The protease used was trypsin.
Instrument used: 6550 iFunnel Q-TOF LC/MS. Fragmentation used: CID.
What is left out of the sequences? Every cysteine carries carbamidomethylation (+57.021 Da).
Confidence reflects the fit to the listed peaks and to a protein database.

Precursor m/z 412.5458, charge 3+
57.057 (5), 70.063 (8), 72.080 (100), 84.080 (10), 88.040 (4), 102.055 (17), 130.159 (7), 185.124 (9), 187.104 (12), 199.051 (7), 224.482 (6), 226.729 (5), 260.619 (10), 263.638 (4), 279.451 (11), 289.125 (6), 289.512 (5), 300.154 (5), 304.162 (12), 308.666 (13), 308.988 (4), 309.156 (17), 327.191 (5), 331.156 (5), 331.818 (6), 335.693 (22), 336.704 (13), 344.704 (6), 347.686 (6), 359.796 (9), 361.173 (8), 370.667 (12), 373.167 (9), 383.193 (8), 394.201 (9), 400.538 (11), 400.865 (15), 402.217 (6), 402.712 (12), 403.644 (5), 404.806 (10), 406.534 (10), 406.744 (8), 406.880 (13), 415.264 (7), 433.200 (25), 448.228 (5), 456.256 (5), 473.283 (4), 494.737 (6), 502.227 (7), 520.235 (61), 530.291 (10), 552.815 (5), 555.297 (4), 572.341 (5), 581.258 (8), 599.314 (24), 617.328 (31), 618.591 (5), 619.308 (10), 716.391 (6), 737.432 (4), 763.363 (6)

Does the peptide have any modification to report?
No, there is none to report.

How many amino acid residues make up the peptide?
Peptide length = 12 residues.

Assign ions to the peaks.
y2 +ER	304.162
y3 +E	433.200
y4 +S	520.235
y4++	260.619
y5 +V	619.308
y7 +GS	763.363
b6	530.291
b7 +S	617.328
b8 +V	716.391
b9++ +S	402.217
y4-H2O	502.227
b7-H2O	599.314
Imm-V	72.080
Imm-K-NH3	84.080
Imm-E	102.055

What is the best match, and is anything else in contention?
KGSSLGSVSEER
Estimated confidence: 99%
Also possible: nothing close

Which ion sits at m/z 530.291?
m/z 530.291 is due to b6, that is, the first 6 residues (KGSSLG), charge 1+.